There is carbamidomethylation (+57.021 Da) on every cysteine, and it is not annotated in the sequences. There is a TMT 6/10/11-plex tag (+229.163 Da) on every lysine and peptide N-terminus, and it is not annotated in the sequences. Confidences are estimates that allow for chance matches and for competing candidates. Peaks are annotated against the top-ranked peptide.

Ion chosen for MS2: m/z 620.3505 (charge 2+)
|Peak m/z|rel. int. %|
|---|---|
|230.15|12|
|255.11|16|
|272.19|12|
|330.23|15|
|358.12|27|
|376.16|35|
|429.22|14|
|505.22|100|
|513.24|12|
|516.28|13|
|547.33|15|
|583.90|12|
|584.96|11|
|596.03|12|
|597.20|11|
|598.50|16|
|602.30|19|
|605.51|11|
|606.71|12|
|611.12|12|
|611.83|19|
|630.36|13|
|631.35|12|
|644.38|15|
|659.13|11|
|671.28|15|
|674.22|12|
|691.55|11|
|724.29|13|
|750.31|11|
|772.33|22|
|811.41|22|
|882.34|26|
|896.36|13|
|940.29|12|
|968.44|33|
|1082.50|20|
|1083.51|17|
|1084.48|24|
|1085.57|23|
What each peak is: 272.19: y2 +PR, 724.29: y7, 811.41: y8 +S, 882.34: y9 +A, 358.12: b1 +Q, 429.22: b2 +A, 516.28: b3 +S, 644.38: b4 +Q, 772.33: b6 +AG, 968.44: b8 +PV, 255.11: y2-NH3, 330.23: a1
Top candidate: QASQAGPVPR (firm)
Mass error: -5.6 ppm | Share of listed intensity explained: 31% | Bond coverage: 6 of 9 | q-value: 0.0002 | Protein match: Synapsin-1 (SYN1, P17600) | Protein positions: 603-612 | Protein's organism: Homo sapiens | Observed mass: 1238.686 Da

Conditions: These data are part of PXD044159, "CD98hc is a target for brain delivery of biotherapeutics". Derived from Homo sapiens. The protein sample was treated with trypsin for digestion. The instrument in this experiment was Orbitrap Fusion; ions were fragmented by CID. Fragments were measured at unit resolution, so match them within 0.5 m/z.